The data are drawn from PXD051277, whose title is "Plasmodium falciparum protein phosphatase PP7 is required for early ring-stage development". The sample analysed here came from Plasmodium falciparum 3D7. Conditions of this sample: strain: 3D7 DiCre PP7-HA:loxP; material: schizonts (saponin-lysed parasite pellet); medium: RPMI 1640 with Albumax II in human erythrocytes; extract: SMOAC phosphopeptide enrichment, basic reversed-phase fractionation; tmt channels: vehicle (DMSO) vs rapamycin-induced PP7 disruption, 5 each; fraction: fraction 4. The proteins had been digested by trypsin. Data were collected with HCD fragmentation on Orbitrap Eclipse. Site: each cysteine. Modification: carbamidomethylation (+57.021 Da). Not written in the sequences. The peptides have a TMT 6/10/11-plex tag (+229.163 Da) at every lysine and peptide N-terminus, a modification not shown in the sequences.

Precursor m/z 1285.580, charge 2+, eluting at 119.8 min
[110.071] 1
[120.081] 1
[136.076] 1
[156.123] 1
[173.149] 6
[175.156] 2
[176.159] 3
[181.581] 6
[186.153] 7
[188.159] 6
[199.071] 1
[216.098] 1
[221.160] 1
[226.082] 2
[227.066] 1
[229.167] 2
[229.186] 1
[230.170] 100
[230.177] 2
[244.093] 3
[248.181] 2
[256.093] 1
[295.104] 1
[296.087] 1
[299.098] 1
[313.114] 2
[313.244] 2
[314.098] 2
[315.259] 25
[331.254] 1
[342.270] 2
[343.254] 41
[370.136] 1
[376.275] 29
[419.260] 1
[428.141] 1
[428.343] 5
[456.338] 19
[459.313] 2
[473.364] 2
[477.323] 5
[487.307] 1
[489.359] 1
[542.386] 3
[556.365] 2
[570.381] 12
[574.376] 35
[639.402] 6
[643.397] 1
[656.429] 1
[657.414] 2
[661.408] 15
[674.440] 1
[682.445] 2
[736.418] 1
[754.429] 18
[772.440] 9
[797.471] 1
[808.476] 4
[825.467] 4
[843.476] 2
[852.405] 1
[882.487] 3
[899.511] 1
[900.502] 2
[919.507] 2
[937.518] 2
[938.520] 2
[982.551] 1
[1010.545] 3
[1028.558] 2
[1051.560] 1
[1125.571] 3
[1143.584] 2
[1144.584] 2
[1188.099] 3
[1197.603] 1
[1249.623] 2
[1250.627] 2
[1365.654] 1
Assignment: LLNS(+79.97)DAGQDS(+79.97)ENEFSPTK, probability 0.99
Formula: C97[13C]8H168N24[15N]2O44P2
Calculated monoisotopic mass: 2569.1392 Da
Backbone bonds with an ion: 11 of 17
From protein: AP2 domain transcription factor AP2-I (PF3D7_1007700, Q8IJW6)
Taxon: Plasmodium falciparum
Observed mass: 2569.145 Da
Order not fixed by the main ion series: S4-D5, A6-E11
Marked peaks: 230.17 = whole tag; 343.25 = b1; 574.38 = y3; 376.28 = y1; 315.26 = a1; 456.34 = b2; 754.43 = b5-H3PO4; 661.41 = y4; 570.38 = b3; 639.40 = b4-H3PO4; 477.32 = y2; 428.34 = a2; 808.48 = y5; 825.47 = b6-H3PO4; 1125.57 = b9-H3PO4; 882.49 = b7-H3PO4; 244.09 = int QD; 1010.55 = b8-H3PO4; 542.39 = a3; 1250.63 = y9-H3PO4 isotope; 938.52 = y6 isotope; 919.51 = y6-H2O; 1249.62 = y9-H3PO4; 556.37 = y3-H2O; 937.52 = y6; 459.31 = y2-H2O; 1051.56 = y7; 852.41 = b5; 120.08 = F immonium; 643.40 = y4-H2O; 216.10 = int QD-CO